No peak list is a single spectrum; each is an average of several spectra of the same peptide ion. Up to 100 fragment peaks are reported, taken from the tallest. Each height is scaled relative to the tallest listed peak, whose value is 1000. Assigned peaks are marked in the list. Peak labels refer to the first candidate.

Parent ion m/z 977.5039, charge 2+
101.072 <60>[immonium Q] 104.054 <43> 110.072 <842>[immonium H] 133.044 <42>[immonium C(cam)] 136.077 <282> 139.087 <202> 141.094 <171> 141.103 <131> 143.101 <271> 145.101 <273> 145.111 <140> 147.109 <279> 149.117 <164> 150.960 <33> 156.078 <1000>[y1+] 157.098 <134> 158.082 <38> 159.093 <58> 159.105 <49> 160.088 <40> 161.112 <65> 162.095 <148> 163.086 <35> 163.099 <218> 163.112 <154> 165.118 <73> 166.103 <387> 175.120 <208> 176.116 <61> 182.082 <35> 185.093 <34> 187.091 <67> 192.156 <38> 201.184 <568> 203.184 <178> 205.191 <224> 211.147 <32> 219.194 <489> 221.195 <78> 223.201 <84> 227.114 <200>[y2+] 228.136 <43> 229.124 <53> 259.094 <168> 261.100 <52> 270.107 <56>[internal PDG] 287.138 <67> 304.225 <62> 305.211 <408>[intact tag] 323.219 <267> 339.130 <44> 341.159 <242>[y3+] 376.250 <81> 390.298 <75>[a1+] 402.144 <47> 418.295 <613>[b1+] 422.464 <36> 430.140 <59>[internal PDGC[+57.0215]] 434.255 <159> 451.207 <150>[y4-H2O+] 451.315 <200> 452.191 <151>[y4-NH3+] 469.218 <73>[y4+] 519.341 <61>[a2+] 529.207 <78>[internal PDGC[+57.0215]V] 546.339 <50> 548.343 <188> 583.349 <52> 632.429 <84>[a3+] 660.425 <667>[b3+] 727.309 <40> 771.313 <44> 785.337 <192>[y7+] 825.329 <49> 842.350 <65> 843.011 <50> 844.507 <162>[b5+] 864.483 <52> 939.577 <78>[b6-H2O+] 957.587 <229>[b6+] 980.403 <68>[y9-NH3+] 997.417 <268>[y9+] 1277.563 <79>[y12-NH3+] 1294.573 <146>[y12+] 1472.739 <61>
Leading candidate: [+304.2054]-IELPSIPDGC[+57.0215]VQNAH
Posterior probability: 0.99
Elemental formula: C77[13C]7H136N23[15N]O27S; Calculated mass: 1952.9933 Da; Explained intensity: 45%; Bonds covered: 9 of 14; Order taken from the database: E2-L3, P4-S5, P7-D8, G9-V11

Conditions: Sample: Escherichia coli. Tandem mass spectra were obtained by HCD.